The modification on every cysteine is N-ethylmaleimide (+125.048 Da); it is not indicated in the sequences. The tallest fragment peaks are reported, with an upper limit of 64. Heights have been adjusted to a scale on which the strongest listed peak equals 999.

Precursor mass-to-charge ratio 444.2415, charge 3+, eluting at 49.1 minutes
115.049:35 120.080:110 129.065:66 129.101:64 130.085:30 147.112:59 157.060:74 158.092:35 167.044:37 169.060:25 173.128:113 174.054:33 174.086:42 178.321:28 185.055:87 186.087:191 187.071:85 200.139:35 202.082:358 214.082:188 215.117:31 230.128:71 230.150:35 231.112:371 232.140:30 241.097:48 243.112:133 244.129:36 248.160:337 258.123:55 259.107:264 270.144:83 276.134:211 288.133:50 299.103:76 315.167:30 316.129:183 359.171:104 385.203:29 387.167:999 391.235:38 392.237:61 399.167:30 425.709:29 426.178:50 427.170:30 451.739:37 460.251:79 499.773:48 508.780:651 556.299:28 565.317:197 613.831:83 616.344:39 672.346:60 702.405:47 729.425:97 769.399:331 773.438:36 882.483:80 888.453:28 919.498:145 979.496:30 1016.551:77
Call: SNLPW(+3.99)LRPDTK
How sure: 90%
Peak labels:
ion	m/z
y1	147.112
y2	248.160
y5	616.344
y6	729.425
y7	919.498
y7(2+)	460.251
y8	1016.551
y8(2+)	508.780
y9(2+)	565.317
b2	202.082
b3	315.167
y1-H2O	129.101
y1-NH3	130.085
y2-H2O	230.150
y7-NH3(2+)	451.739
y8-H2O(2+)	499.773
y10-NH3(2+)	613.831
b2-NH3	185.055
a2	174.086
internal PW(+3.99)LRPD	769.399

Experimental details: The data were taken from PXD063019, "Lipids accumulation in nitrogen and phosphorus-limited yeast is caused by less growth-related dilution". The study's record names Yarrowia lipolytica and Rhodotorula toruloides. Experimental condition: strain: IFO0880; material: cells; method: label-free data-dependent acquisition, Orbitrap Fusion Lumos. The peptides come from proteins digested with trypsin. Fragmentation: HCD.